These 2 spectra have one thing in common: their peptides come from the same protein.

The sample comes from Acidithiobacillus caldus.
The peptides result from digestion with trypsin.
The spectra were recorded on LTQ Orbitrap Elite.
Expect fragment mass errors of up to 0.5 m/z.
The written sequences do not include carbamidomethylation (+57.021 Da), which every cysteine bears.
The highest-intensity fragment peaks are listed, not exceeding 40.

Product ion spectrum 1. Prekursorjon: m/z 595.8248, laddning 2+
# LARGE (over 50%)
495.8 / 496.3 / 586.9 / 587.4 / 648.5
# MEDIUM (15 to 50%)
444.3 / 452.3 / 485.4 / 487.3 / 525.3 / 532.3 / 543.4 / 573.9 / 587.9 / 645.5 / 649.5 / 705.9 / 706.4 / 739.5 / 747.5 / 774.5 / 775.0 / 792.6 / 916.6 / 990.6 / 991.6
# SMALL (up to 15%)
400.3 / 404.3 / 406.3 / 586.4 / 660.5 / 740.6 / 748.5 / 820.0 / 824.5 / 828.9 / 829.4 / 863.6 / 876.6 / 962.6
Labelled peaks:
ion	m/z
y_5+	485.4
y_6+	648.5
y_7+	747.5
y_8+	876.6
y_9+	990.6
y_9++	495.8
b_4+	444.3
b_5+	543.4
b_6+	706.4
b_8+	916.6
b_5-H2O+	525.3
precursor-H2O++	586.9
y_6+ iso1	649.5
y_7+ iso1	748.5
y_9+ iso1	991.6
Candidate: SLNEVYPIGAK [99%]

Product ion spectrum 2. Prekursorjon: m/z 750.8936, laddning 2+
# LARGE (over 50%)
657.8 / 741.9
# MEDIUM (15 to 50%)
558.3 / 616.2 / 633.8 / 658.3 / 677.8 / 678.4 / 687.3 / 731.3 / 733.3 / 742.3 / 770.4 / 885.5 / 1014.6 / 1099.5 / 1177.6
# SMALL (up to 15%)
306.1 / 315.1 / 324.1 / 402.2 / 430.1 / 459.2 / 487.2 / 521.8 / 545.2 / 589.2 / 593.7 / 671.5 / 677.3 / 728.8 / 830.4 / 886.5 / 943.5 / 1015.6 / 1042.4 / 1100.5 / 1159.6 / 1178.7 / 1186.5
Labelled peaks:
ion	m/z
y_3+	315.1
y_4+	402.2
y_5+	558.3
y_6+	671.5
y_7+	770.4
y_8+	885.5
y_9+	1014.6
y_10+	1177.6
y_10++	589.2
y_11++	657.8
b_3+	324.1
b_4+	487.2
b_5+	616.2
b_6+	731.3
b_7+	830.4
b_8+	943.5
b_9+	1099.5
b_10+	1186.5
b_10++	593.7
b_12++	677.8
y_10-H2O+	1159.6
b_3-H2O+	306.1
a_4+	459.2
precursor-H2O++	741.9
y_8+ iso1	886.5
y_9+ iso1	1015.6
b_9+ iso1	1100.5
y_10+ iso1	1178.7
Candidate: SVHYEDVLRSPAK [99%]

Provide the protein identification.
Uncharacterized protein (BAE27_01580, A0A1E7YQL0).

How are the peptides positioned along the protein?
SLNEVYPIGAK (108-118), SVHYEDVLRSPAK (268-280).

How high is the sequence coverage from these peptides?
In residues: 24 of 411, or 6%.